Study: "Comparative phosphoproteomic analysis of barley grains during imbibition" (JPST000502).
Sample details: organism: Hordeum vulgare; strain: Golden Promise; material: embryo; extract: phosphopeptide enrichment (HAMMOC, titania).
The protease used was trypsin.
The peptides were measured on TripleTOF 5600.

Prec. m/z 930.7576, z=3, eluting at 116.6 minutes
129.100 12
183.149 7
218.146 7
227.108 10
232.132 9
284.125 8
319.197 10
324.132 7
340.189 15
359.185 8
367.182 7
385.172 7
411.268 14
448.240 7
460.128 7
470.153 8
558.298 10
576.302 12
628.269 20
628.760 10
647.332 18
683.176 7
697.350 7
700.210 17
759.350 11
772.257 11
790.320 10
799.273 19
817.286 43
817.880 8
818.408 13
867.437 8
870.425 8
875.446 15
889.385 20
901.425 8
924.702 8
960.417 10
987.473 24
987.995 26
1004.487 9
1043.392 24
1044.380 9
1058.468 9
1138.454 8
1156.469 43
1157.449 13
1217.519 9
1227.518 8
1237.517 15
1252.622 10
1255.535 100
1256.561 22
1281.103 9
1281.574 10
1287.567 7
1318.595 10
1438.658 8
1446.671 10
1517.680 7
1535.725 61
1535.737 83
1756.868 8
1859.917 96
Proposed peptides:
  EENDDDVPELVPGETFEEVAQETKA (prob. 0.99)
Mods: none | Intensity explained: 57% | Cleavages seen: 13 of 24 | Residues whose order the peaks leave open: E1-V7, P8-E9, G13-E14, T15-F16, E18-V19, K24-A25
Peaks accounted for:
y(2) 218.146
internal PGE 284.125
y(3) 319.197
internal PEL 340.189
internal PGET 385.172
y(4) 448.240
internal NDDD 460.128
b(4)-H2O 470.153
y(5)-H2O 558.298
y(5) 576.302
y(6) 647.332
b(6)-H2O 700.210
y(14)-H2O^2 759.350
b(7)-H2O 799.273
b(7) 817.286
y(8) 875.446
y(18)^2 987.473
y(9) 1004.487
b(9) 1043.392
b(10)-H2O 1138.454
b(10) 1156.469
b(11)-H2O 1237.517
y(11) 1252.622
b(11) 1255.535
y(13) 1438.658
y(14) 1535.725
y(17)-NH3 1859.917